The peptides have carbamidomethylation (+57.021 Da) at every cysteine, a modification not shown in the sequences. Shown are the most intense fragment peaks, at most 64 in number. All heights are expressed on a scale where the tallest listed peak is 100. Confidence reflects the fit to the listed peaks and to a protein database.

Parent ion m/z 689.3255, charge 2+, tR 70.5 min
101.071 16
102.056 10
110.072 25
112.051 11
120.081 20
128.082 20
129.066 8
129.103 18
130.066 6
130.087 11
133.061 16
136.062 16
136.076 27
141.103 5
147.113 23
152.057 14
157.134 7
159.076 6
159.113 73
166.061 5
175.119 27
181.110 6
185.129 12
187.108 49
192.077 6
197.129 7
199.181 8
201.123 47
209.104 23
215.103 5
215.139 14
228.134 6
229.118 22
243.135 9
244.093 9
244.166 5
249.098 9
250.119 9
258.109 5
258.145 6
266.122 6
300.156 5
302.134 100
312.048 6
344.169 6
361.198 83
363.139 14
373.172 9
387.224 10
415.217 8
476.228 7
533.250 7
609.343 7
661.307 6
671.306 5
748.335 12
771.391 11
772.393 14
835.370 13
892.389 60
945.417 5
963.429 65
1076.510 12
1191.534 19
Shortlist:
1. SVDIAGSSQGDWR 0.99
Modified residues: none
Chemical formula: C57H88N18O22
Mass error: +3.2 ppm
Bond coverage: 11 of 12
Precursor neutral mass: 1376.636 Da
Residues whose order the peaks leave open: S1-V2
Peak assignments:
302.134,b(3)
361.198,y(2)
159.113,a(2)
963.429,y(9)
892.389,y(8)
187.108,b(2)
201.123,int DI-CO
175.119,y(1)
229.118,int DI
1191.534,y(11)
101.071,Imm-Q
835.370,y(7)
748.335,y(6)
185.129,int IA
1076.510,y(10)
387.224,a(4)
129.066,int AG
415.217,b(4)
533.250,y(4)
476.228,y(3)
157.134,int IA-CO
661.307,y(5)
344.169,y(2)-NH3
300.156,int DIA
945.417,y(9)-H2O
215.103,int VD

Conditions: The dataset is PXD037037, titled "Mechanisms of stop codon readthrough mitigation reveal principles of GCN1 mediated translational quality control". Species in the dataset: Caenorhabditis elegans and Homo sapiens. Digest: trypsin. MS instrument: Q Exactive HF | fragmentation: HCD.